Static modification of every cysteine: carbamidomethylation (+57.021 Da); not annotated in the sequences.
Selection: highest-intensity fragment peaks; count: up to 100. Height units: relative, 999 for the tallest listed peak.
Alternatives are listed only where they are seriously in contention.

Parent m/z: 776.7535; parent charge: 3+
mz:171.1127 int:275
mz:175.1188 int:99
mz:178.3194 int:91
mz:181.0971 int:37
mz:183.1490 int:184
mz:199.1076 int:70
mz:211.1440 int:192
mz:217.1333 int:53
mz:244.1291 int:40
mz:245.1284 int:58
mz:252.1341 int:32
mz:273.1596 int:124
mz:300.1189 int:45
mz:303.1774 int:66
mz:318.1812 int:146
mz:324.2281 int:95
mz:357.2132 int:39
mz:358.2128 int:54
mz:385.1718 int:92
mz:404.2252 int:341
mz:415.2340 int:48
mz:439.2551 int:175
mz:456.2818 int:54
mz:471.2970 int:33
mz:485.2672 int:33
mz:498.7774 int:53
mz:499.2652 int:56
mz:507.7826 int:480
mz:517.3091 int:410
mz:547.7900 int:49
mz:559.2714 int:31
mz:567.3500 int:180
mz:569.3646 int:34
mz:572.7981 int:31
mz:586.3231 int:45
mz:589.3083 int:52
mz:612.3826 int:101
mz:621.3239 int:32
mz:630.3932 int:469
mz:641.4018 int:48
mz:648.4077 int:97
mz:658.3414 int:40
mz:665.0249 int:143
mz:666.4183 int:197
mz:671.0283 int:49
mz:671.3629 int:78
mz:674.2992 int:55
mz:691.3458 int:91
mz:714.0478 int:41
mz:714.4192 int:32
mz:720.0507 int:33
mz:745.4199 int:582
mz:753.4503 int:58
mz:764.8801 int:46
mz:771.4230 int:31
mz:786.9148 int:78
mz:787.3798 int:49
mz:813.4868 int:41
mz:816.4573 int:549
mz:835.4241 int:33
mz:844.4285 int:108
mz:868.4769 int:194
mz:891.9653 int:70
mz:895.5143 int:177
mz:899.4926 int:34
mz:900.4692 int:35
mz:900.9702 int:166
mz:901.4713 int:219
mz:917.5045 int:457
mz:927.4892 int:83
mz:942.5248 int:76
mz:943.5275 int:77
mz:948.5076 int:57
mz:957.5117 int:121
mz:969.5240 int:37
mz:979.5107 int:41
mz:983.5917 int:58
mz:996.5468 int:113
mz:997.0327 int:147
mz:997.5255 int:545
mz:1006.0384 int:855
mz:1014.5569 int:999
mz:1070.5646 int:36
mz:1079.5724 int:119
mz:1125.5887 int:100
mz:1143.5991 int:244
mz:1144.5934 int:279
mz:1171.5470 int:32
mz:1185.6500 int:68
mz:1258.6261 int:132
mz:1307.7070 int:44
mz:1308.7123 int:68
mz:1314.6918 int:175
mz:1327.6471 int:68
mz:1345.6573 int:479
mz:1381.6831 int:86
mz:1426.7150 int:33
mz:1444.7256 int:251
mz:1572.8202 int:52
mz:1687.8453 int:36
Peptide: GIFPLLDKVSDEPTADLLTQR
Confidence in the match: toss-up
Other candidates: GLFPLLDKVSDEPTADLLTQR - toss-up
Measured neutral mass: 2327.239 Da
Peaks accounted for for the leading candidate: b2 at 171.1127, y1 at 175.1188, internal PT-H2O at 181.0971, internal PL-CO at 183.1490, internal PT at 199.1076, internal PL at 211.1440, internal FP-CO at 217.1333, internal DK at 244.1291, internal FP at 245.1284, y2 at 303.1774, b3 at 318.1812, internal PLL at 324.2281, internal LDK at 357.2132, internal IFP at 358.2128, internal PTAD at 385.1718, y3 at 404.2252, b4 at 415.2340, internal PLLD at 439.2551, internal LDKV at 456.2818, internal IFPL at 471.2970, y9-H2O²⁺ at 498.7774, y9-NH3²⁺ at 499.2652, y9²⁺ at 507.7826, y4 at 517.3091, internal PLLDK at 567.3500, y5-H2O at 612.3826, y5 at 630.3932, b6 at 641.4018, internal PLLDKV at 666.4183, y18³⁺ at 671.0283, y18³⁺+i at 671.3629, y19³⁺ at 720.0507, y6 at 745.4199, y14²⁺ at 786.9148, y7 at 816.4573, y15-H2O²⁺ at 835.4241, y15²⁺ at 844.4285, y16-H2O²⁺ at 891.9653, y8-H2O at 899.4926, y16²⁺ at 900.9702, y16²⁺+i at 901.4713, y8 at 917.5045, y17-H2O²⁺ at 948.5076, y17²⁺ at 957.5117, b9 at 983.5917, y9-H2O at 996.5468, y18-H2O²⁺ at 997.0327, y9-NH3 at 997.5255, y18²⁺ at 1006.0384, y9 at 1014.5569, y19-H2O²⁺ at 1070.5646, y19²⁺ at 1079.5724, y10-H2O at 1125.5887, y10 at 1143.5991, y10+i at 1144.5934, b11 at 1185.6500, y11 at 1258.6261, b12 at 1314.6918, y12-H2O at 1327.6471, y12 at 1345.6573, y13-H2O at 1426.7150, y13 at 1444.7256, y14 at 1572.8202, y15 at 1687.8453

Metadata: enzyme=trypsin. For these spectra the fragmentation method was HCD.